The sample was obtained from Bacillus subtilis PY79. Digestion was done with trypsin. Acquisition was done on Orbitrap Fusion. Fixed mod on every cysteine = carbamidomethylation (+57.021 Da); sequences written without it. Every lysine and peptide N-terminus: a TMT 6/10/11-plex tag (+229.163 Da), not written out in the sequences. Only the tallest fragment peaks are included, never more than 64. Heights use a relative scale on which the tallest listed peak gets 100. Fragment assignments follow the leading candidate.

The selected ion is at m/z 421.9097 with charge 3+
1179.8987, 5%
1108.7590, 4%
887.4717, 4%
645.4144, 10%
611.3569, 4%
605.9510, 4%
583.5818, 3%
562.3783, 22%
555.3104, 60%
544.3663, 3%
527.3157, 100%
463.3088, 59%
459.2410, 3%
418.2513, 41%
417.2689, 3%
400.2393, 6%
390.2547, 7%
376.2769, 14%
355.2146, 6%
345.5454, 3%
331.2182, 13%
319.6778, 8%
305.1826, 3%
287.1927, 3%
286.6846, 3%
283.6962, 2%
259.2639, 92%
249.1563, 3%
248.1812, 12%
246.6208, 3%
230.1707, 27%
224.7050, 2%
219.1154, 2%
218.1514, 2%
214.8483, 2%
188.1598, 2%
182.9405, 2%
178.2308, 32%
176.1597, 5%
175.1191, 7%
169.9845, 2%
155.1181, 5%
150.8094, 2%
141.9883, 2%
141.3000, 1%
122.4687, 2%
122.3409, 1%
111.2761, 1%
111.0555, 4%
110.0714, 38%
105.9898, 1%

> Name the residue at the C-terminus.
It is lysine (K).

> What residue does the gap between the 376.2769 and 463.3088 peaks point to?
Peak-to-peak difference 87.0319; matches serine (S), residue mass 87.0320.

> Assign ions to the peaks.
y1+ 376.28
y2+ 463.31
y3+ 562.38
y4++ 355.21
b1+ 331.22
b2+ 418.25
b3+ 555.31
y3-H2O+ 544.37
y4-CH4SO+ 645.41
b2-H2O+ 400.24
a2+ 390.25
a3+ 527.32
H immonium 110.07
whole tag 230.17

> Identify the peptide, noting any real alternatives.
{"TSHM(ox)VSK": "99%"}